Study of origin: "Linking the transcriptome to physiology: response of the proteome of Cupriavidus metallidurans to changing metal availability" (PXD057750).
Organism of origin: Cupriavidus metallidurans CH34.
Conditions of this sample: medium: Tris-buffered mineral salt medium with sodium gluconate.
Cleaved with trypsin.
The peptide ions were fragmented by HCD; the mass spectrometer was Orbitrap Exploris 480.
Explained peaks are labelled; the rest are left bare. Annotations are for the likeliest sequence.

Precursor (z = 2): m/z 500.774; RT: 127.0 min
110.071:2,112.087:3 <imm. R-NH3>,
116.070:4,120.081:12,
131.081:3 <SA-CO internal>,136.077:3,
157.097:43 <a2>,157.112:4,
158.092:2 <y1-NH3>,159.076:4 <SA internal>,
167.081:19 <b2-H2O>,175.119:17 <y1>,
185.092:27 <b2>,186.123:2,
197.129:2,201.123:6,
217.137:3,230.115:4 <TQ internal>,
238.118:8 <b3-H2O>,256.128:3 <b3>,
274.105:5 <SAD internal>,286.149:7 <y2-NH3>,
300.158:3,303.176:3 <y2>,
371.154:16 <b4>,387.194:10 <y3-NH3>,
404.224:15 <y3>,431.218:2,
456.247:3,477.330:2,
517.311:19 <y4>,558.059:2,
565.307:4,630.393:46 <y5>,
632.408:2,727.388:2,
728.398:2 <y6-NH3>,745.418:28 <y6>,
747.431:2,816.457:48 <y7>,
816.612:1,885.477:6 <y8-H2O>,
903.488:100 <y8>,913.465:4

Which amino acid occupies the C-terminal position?
R = arginine.

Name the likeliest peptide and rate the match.
1. PSADLLTQR	0.99

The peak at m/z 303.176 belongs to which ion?
m/z 303.176 corresponds to y2, i.e. the last 2 residues (QR), charge 1+.

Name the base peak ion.
Peak m/z 903.488 -> y8: the last 8 residues (SADLLTQR), charge 1+.

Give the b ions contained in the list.
b2, b3 and b4.